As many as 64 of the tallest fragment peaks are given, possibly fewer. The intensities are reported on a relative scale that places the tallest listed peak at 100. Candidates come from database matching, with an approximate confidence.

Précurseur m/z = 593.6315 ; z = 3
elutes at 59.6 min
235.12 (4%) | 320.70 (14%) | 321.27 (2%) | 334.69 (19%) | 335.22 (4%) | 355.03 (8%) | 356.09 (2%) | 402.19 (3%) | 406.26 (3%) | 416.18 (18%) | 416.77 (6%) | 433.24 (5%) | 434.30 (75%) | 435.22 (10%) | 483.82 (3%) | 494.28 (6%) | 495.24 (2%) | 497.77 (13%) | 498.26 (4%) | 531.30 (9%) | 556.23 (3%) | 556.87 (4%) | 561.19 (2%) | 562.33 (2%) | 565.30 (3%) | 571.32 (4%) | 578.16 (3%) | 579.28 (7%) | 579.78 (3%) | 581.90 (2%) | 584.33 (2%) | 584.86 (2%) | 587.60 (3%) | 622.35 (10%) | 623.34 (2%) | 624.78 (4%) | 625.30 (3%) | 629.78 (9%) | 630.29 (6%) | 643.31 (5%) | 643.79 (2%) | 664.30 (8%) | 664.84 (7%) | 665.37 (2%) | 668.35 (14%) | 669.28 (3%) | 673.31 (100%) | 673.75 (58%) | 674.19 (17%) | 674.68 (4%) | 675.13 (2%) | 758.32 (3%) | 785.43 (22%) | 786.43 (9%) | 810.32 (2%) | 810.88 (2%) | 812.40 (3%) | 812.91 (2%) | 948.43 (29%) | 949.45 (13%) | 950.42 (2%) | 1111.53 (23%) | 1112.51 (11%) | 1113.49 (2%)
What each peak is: y10 2+ = 673.31, b1 = 434.30, y7 = 948.43, y8 = 1111.53, y6 = 785.43, b3 2+ = 334.69, b4 2+ = 416.18, b3 = 668.35, y7 13C = 949.45, b5 2+ = 497.77, y8 13C = 1112.51, y5 = 622.35, b1 13C = 435.22, y6 13C = 786.43, b2 = 531.30, y10-H2O 2+ = 664.30, b6 2+ = 579.28, y4 = 494.28, b7 2+ = 643.31, y9 2+ = 624.78, b3 13C = 669.28, a1 = 406.26, y8 2+ = 556.23, y5 13C = 623.34, y4 13C = 495.24
Peptide call: (tmtpro)-EPHYYYQFTAR (very strong)
Mods: a TMTpro tag on the N-terminus; Molecular formula: C78[13C]7H116N18[15N]2O22; Intensity explained: 67%; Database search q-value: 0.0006; From protein: Zona pellucida binding protein (ZPBP, A0A5F7Z7R6); Protein positions: 166-176; Species: Macaca mulatta; Order not shown by the fragments: F8-R11

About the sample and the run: The sample under study is from Macaca mulatta. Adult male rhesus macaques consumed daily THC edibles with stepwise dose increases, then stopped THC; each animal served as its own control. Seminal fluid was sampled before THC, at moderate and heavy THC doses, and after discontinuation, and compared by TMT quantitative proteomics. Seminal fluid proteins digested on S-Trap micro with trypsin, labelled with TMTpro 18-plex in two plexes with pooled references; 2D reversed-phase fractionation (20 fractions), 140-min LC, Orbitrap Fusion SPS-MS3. Sample conditions: run type: fraction series; material: seminal fluid; mixed conditions: pre-THC, moderate THC, heavy THC and post-discontinuation samples plus pooled reference. The protease used was trypsin. The data come from Orbitrap Fusion. Low-resolution MS/MS; allow 0.5 m/z on fragment masses.